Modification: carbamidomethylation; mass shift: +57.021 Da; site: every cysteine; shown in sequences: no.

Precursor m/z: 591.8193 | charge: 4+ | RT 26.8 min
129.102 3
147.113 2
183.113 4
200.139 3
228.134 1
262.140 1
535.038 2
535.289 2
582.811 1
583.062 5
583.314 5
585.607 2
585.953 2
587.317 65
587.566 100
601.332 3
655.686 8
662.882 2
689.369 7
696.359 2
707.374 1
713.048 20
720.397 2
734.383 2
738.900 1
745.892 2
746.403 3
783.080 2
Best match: QVATYSFKDKPRPSPSTLVDK
Match confidence: very likely, 90%
Mods: none
Monoisotopic mass: 2363.2485 Da
Precursor error: -0.2 ppm
Bonds covered: 8 of 20
Precursor neutral mass: 2363.248 Da
Peak annotations: y1-H2O = 129.102 | y1 = 147.113 | a2 = 200.139 | b2 = 228.134 | y2 = 262.140 | y19⁴⁺ = 535.038 | y19⁴⁺+i = 535.289 | parent-H2O⁴⁺ = 587.317 | parent-NH3⁴⁺ = 587.566 | y16³⁺ = 601.332 | y17³⁺ = 655.686 | y12²⁺ = 662.882 | y18³⁺ = 689.369 | y19³⁺ = 713.048 | y13²⁺ = 720.397

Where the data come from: Fragmentation = HCD. Source: synthetic peptides.